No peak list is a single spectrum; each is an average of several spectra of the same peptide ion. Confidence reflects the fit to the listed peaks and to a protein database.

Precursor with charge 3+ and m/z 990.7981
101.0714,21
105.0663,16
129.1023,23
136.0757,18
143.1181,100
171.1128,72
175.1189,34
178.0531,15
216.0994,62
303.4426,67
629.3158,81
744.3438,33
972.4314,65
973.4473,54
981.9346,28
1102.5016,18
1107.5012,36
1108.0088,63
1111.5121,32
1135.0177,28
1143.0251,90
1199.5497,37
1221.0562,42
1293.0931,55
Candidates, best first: {"GLSQGSGVAFDNEKFAYNINNN[+0.9840]GHM[+15.9949]LR": 0.90}
Mods: deamidation on N22 and oxidation on M25 | Backbone bonds with an ion: 10 of 26 | Protein match: Maltoporin (lamB, P02943) | Protein's organism: Escherichia coli | Order taken from the database: G1-L2, S3-Q4, G5-S6, G7-V8, F10-Y17, N18-I19, G23-L26
Peak identities: {"175.12": "y1", "629.32": "y5", "744.34": "y6", "972.43": "y8", "1199.55": "y10", "1107.50": "y18 2+", "1143.03": "y19 2+", "1221.06": "y21 2+", "1293.09": "y23 2+", "171.11": "b2", "143.12": "a2", "216.10": "int SQ", "101.07": "immonium Q", "136.08": "immonium Y", "973.45": "y8 M+1", "1108.01": "y18 2+ M+1"}

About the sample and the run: The sample material stems from Escherichia coli. Fragmentation method: HCD.